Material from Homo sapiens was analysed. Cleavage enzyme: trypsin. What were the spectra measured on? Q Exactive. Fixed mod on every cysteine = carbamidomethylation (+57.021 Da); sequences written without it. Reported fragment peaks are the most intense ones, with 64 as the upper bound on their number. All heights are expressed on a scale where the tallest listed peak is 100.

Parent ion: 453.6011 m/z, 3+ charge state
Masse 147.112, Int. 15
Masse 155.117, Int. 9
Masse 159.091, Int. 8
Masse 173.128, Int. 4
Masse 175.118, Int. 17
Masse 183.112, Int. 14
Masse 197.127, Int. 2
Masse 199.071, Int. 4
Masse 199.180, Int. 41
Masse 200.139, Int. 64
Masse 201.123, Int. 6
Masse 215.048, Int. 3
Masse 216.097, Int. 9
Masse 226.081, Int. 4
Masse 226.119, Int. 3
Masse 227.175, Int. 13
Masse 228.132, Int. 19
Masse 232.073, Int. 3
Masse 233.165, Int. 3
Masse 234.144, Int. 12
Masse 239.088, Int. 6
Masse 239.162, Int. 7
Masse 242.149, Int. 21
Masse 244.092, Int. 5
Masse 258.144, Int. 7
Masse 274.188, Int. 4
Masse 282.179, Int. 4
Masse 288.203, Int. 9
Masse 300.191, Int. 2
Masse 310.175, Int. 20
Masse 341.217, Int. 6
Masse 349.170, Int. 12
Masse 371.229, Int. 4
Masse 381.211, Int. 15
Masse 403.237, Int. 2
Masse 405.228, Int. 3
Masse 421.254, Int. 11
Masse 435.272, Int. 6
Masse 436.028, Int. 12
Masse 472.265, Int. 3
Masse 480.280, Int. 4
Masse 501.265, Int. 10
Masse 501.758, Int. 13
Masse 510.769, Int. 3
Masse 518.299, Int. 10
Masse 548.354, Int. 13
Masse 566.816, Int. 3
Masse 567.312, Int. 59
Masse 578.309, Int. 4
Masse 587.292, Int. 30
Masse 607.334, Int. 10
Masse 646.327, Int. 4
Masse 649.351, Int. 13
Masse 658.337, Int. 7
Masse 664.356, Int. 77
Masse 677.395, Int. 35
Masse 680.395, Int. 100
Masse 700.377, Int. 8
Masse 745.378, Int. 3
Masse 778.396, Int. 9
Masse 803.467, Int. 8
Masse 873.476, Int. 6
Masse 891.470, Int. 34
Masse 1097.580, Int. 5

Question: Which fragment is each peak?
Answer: 147.11 y1 +K, 234.14 y2 +S, 349.17 y3 +N(+0.98), 578.31 y5 +TK, 649.35 y6 +A, 778.40 y7 +E, 891.47 y8 +L, 566.82 y10++ +LQ, 227.18 b2 +LL, 873.48 y8-H2O, 501.27 y9-H2O++, 501.76 y9-NH3++, 199.18 a2

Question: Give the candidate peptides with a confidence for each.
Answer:
1. LLLQLEATKN(+0.98)SK (0.99)